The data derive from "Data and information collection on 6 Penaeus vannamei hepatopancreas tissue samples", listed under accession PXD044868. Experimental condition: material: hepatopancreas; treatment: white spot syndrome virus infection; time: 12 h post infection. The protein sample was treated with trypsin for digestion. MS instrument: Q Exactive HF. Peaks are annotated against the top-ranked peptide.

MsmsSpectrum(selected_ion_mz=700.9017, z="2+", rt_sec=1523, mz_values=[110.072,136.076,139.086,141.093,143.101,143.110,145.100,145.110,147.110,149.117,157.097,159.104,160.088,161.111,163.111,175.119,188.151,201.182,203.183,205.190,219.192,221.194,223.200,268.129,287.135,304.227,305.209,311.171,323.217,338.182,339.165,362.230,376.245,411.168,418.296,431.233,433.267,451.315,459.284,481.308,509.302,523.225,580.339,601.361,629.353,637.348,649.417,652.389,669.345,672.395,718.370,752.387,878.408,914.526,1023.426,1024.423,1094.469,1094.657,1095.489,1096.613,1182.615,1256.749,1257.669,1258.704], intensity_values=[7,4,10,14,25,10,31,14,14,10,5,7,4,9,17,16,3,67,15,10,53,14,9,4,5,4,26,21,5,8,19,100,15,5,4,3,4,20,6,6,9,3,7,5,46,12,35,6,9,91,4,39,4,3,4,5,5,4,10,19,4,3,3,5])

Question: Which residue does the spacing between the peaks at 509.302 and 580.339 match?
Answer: Difference 71.037, in line with alanine (A) (residue mass 71.037).

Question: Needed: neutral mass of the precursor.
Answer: The value is 1399.789 Da, the product of (m/z − 1.00728) and 2.

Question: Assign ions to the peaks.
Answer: y1 +K(itraq8) (451.315) | y3 +PT (649.417) | b1 +(itraq8)-G (362.230) | b2 +F (509.302) | b3 +A (580.339) | b5 +GD (752.387) | a2 (481.308)

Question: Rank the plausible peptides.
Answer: (itraq8)-GFAGDPTK(itraq8) (probable)

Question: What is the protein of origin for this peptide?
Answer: Putative filamin-A isoform X3 (C7M84_021887, A0A423U897), residues 229 to 236.

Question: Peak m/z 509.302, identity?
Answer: The annotation at m/z 509.302 is b2, which stands for the first 2 residues (GF), charge 1+.